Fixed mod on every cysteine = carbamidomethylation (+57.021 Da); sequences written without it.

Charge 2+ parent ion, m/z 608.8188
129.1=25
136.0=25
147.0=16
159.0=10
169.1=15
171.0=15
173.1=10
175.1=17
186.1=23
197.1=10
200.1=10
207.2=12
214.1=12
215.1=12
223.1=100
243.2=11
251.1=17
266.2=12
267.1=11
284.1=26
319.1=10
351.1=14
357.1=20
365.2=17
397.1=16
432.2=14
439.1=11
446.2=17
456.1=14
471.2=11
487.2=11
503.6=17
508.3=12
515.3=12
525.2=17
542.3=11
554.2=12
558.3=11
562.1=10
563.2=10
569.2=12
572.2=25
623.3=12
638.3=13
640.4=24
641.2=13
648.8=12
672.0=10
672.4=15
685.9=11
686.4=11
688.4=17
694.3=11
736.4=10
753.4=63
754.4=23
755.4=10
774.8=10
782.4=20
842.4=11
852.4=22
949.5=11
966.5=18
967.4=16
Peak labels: a2 223.1, y6 753.4, y2 284.1, Imm-Y 136.0, y5 640.4, y6 isotope 754.4, y7 852.4, y8 966.5, b2 251.1, b3 365.2, y4 525.2, b4-H2O 446.2, y1 147.0, y3 397.1, y5 isotope 641.2, y2-H2O 266.2, y5-NH3 623.3, y8-NH3 949.5, y6-NH3 736.4
Sequence: SYNVLDQLHK, 99%
Calculated mass: 1215.6248 Da
Precursor mass error: -1.4 ppm
Intensity explained: 44%
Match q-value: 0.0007
Organism: Trichodesmium erythraeum

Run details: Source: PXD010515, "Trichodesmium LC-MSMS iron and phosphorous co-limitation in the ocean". Species sampled: Trichodesmium erythraeum IMS101. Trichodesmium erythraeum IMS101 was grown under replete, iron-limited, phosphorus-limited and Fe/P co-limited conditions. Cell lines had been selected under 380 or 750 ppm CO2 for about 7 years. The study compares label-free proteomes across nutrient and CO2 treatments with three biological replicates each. Conditions of this sample: strain: IMS101. Digestion of the proteins employed trypsin. Instrument for these spectra: Orbitrap Fusion. Expect fragment mass errors of up to 0.5 m/z.